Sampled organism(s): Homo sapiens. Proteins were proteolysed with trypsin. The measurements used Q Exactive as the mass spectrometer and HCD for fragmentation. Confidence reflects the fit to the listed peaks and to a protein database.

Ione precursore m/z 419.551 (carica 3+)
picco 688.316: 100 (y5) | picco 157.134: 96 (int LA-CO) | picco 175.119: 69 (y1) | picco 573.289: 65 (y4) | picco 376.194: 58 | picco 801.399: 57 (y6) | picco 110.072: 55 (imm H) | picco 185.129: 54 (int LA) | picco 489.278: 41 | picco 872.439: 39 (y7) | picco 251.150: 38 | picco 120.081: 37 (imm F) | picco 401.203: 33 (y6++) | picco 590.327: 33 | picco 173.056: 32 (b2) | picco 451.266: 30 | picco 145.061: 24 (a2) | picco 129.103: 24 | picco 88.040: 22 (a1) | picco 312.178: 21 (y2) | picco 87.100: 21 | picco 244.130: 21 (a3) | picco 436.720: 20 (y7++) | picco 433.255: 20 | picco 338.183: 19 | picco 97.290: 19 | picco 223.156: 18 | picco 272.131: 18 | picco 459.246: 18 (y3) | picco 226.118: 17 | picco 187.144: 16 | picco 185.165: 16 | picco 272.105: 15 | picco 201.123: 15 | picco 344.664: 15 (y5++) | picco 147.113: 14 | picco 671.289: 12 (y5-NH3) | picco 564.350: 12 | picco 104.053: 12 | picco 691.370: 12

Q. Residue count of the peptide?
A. Length: 11 residues.

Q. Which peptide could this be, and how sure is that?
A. DGVLALDNFHR
P(correct): 0.99
Probable co-eluting peptide: HLSLLTTLSNR, 3+, precursor 418.91. Ions: b2 at 251.150; b3 at 338.183; y3 at 376.194; b4 at 451.266; y4 at 489.278; b5 at 564.350; y5 at 590.327; y6 at 691.370